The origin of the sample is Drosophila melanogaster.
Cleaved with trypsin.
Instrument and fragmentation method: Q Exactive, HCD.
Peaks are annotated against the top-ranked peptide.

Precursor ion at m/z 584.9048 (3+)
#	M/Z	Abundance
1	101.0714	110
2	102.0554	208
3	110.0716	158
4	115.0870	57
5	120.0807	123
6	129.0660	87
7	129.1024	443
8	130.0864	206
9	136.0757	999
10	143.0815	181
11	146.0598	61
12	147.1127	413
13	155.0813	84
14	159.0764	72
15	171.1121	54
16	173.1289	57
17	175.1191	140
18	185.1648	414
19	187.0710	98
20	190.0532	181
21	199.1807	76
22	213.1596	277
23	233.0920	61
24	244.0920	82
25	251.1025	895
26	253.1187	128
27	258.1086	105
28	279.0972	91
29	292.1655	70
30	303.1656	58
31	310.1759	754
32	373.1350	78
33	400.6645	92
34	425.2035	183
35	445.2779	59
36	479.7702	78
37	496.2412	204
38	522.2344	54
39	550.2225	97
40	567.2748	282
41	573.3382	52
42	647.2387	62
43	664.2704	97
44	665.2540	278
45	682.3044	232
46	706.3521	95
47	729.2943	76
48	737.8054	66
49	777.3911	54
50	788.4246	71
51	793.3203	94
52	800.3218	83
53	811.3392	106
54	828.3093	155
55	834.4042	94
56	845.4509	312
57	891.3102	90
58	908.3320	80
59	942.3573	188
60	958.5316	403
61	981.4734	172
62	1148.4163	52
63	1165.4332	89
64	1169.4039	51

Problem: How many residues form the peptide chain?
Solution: 14 residues.

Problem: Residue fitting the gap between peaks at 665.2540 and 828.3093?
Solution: Observed difference: 163.0553. Matching residue: tyrosine (Y). Residue mass: 163.0633.

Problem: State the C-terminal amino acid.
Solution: K, that is, lysine.

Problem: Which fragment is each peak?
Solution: {"147.1127": "y1", "310.1759": "y2", "425.2035": "y3", "496.2412": "y4", "567.2748": "y5", "682.3044": "y6", "811.3392": "y7", "737.8054": "y12++", "279.0972": "b2", "550.2225": "b4", "665.2540": "b5", "828.3093": "b6", "942.3573": "b7", "129.1024": "y1-H2O", "130.0864": "y1-NH3", "292.1655": "y2-H2O", "729.2943": "y12-NH3++", "647.2387": "b5-H2O", "1169.4039": "b9-NH3", "251.1025": "a2", "800.3218": "a6", "115.0870": "AA-CO internal", "143.0815": "AA internal", "159.0764": "DA-CO internal", "187.0710": "DA internal", "244.0920": "NE internal", "258.1086": "DAA internal", "373.1350": "DAAD internal", "102.0554": "E immonium", "136.0757": "Y immonium"}

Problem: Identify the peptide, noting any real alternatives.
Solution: DYDRDYNEDAADYK (99%)

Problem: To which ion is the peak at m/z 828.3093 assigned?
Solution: The m/z 828.3093 peak is b6, meaning the first 6 residues (DYDRDY), charge 1+.

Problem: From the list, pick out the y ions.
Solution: y1, y2, y3, y4, y5, y6, y7 and y12.